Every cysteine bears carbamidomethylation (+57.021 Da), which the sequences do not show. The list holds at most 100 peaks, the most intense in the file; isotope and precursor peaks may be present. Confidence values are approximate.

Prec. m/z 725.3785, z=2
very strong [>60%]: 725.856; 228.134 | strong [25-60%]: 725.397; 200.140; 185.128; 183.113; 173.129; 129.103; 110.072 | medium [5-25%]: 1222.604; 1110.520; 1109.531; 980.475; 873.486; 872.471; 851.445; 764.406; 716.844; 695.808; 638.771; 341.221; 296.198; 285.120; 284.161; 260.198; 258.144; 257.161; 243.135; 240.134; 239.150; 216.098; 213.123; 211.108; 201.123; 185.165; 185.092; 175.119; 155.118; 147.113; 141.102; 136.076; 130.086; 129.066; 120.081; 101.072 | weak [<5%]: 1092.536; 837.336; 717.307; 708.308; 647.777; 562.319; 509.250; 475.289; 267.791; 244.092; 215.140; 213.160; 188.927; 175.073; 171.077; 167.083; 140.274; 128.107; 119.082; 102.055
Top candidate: LNIEESTTSSQKI
Conf.: 99%
PTMs: none
Chemical formula: C60H104N16O25
Monoisotopic mass: 1448.7359 Da
Mass error: +4.5 ppm
Bond coverage: 8 of 12
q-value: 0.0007
Protein's organism: Felis catus
Order not shown by the fragments: L1-N2, S10-Q11, K12-I13
Interpreted peaks:
Q immonium	101.072
E immonium	102.055
a2	200.140
b2-NH3	211.108
b2	228.134
y2	260.198
b3	341.221
y4	475.289
y5	562.319
y7	764.406
y8	851.445
y9	980.475
y10	1109.531
y11	1222.604

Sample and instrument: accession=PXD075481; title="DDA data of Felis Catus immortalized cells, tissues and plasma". Biological source: Felis catus. Recorded for this sample: material: brain tissue; health: healthy. Cleaved with trypsin. Instrument: Q Exactive HF (fragmentation by HCD).